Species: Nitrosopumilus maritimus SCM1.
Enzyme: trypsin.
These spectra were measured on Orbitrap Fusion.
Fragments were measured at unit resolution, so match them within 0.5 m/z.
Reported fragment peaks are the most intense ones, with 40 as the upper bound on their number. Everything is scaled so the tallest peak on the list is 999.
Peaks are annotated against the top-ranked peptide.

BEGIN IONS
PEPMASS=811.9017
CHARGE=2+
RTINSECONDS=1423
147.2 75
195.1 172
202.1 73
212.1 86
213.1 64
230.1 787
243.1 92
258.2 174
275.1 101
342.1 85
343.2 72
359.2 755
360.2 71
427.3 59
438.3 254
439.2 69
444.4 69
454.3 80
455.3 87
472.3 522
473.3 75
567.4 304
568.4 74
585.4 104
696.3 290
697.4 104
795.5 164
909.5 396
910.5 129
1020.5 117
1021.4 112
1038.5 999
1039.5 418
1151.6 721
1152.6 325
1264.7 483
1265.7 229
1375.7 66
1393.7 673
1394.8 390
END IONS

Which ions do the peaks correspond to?
147.2 = y1 | 202.1 = a2 | 212.1 = b2-H2O | 230.1 = b2 | 258.2 = y2-NH3 | 275.1 = y2 | 342.1 = b3-NH3 | 359.2 = b3 | 360.2 = b3 isotope | 438.3 = y3 | 439.2 = y3 isotope | 444.4 = a4 | 454.3 = b4-H2O | 455.3 = b4-NH3 | 472.3 = b4 | 473.3 = b4 isotope | 567.4 = y4 or b5-H2O | 585.4 = b5 | 696.3 = y5 | 795.5 = y6 | 909.5 = y7 | 1020.5 = y8-H2O | 1038.5 = y8 | 1039.5 = y8 isotope | 1151.6 = y9 | 1152.6 = y9 isotope | 1264.7 = y10 | 1265.7 = y10 isotope | 1375.7 = y11-H2O | 1393.7 = y11 | 1394.8 = y11 isotope

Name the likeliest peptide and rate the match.
TQELIENVEEYQK (99%)

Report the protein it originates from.
Short-chain dehydrogenase/reductase SDR (Nmar_0173, A9A1U8), residues 159 to 171.

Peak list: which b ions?
b2, b3, b4 and b5.

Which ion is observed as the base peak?
What appears at m/z 1038.5 is y8, namely the last 8 residues (ENVEEYQK), charge 1+.

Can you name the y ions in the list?
y1, y2, y3, y5, y6, y7, y8, y9, y10 and y11.